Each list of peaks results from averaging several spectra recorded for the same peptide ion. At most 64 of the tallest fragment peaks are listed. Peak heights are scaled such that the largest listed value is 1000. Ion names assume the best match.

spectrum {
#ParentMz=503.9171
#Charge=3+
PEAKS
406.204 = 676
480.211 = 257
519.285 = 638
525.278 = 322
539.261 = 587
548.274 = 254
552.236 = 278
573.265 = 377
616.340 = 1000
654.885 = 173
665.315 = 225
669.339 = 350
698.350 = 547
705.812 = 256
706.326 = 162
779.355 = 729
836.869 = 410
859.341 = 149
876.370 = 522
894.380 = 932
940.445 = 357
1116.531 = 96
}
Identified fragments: {"406.204": "y4", "480.211": "internal HLND", "519.285": "y5", "548.274": "y10++", "552.236": "b5", "616.340": "y6", "665.315": "b6", "669.339": "y12++", "779.355": "b7", "876.370": "b8-H2O", "894.380": "b8"}
Top hit: N(deam)GEIHLNDPLAMGK
Confidence: secure
Share of listed intensity explained: 63% | Cleavages seen: 8 of 13 | Order not shown by the fragments: N1-G2, E3-I4, A11-K14

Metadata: The sample comes from Zea mays. Fragmentation was carried out by CID.